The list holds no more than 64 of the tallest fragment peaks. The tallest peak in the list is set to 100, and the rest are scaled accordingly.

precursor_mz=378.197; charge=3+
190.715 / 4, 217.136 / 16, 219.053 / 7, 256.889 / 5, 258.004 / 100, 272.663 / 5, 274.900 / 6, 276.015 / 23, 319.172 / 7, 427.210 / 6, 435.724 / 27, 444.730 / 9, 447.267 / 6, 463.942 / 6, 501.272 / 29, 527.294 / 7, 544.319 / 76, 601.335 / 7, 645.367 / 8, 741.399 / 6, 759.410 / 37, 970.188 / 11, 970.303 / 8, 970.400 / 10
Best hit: MIENTPKGSR (0.99)
Modified residues: none
Matched intensity: 55%
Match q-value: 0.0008
Organism: Spironucleus salmonicida
Order not shown by the fragments: G8-R10
Peak labels: 217.136 is a2; 272.663 is y5^2; 319.172 is y3; 435.724 is y8-H2O^2; 444.730 is y8^2; 447.267 is y4; 501.272 is y9^2; 527.294 is y5-NH3; 544.319 is y5; 645.367 is y6; 741.399 is y7-H2O; 759.410 is y7

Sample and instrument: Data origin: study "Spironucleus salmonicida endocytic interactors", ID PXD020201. The sample was taken from Spironucleus salmonicida. Recorded for this sample: extract: native anti-HA co-immunoprecipitation eluate. Enzyme: trypsin. The instrument in this experiment was Orbitrap Fusion Lumos.